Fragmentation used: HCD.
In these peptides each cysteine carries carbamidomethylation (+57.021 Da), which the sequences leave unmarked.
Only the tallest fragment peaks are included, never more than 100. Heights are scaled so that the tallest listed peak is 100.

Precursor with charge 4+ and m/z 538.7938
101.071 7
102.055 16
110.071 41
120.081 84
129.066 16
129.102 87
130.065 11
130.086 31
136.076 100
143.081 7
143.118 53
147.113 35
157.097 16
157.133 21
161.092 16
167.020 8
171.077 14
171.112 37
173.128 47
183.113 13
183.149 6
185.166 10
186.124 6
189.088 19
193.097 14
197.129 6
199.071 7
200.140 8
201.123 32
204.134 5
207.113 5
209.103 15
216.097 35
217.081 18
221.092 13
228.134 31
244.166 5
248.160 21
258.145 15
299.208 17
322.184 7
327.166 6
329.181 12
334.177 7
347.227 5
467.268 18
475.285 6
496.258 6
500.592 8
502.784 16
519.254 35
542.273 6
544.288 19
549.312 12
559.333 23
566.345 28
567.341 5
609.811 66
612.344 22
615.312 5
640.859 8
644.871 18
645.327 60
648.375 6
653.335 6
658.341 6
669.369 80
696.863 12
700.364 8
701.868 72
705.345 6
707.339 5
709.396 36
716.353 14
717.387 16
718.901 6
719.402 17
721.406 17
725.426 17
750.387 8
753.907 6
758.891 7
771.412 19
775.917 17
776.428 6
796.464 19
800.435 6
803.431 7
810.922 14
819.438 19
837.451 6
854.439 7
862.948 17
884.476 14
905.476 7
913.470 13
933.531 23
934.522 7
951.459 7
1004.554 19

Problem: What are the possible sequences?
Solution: VAGVTSSNVGYLAHAIHQVTK
Confidence: firm
Competing matches: none close

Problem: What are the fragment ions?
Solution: immonium Q = 101.071 | immonium H = 110.071 | y1-H2O = 129.102 | y1-NH3 = 130.086 | immonium Y = 136.076 | a2 = 143.118 | y1 = 147.113 | b2 = 171.112 | a3 = 200.140 | b3 = 228.134 | y2 = 248.160 | internal GVT = 258.145 | internal LAH = 322.184 | internal QVT = 329.181 | internal GYL = 334.177 | y3 = 347.227 | y8++ = 467.268 | y4 = 475.285 | y9++ = 502.784 | y10++ = 559.333 | y5 = 612.344 | y11++ = 640.859 | y12++ = 669.369 | b8 = 716.353 | y13++ = 718.901 | y6 = 725.426 | y14++ = 775.917 | y7 = 796.464 | y15-NH3++ = 810.922 | y15++ = 819.438 | b10-H2O = 854.439 | y16++ = 862.948 | y17++ = 913.470 | y8 = 933.531 | y9 = 1004.554

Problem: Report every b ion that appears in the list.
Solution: b2, b3 and b8.

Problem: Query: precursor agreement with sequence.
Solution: The computed m/z is 538.7932; the error is therefore +1.1 ppm.